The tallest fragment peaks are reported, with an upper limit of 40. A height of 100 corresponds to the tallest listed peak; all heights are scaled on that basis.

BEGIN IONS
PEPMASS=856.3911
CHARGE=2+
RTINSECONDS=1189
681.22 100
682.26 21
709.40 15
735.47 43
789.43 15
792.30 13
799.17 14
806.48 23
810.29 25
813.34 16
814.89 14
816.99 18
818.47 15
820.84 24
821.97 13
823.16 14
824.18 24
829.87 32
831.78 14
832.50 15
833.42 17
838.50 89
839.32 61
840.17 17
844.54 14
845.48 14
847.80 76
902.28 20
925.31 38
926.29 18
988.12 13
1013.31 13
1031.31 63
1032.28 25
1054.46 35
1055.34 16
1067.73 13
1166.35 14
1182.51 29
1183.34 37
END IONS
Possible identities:
* IESSLQEDEPENDAK(+8): probable, 90%
Mods: a heavy SILAC label on K15 | Molecular formula: C63[13C]6H110N16[15N]2O32 | Error: +0.1 ppm | Share of listed intensity explained: 42% | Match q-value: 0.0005 | Protein's organism: Homo sapiens
Assignments: 681.22 = y6 | 810.29 = y7 | 925.31 = y8 | 1054.46 = y9 | 1182.51 = y10 | 735.47 = y13++ | 902.28 = b8 | 1031.31 = b9 | 792.30 = y7-H2O | 1013.31 = b9-H2O | 682.26 = y6 M+1 | 926.29 = y8 M+1 | 1032.28 = b9 M+1 | 1055.34 = y9 M+1

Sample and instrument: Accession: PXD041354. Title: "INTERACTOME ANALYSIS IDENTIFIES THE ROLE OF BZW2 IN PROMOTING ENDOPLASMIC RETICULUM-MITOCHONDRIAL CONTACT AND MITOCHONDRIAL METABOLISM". Organism: Homo sapiens. Experimental condition: strain: HEK293; material: cells; genotype: stable BZW2 expression; extract: anti-FLAG immunoprecipitation. Protein cleavage by trypsin. The measurements used Orbitrap Fusion as the mass spectrometer and CID for fragmentation. The fragment scans are low resolution (about ±0.5 m/z).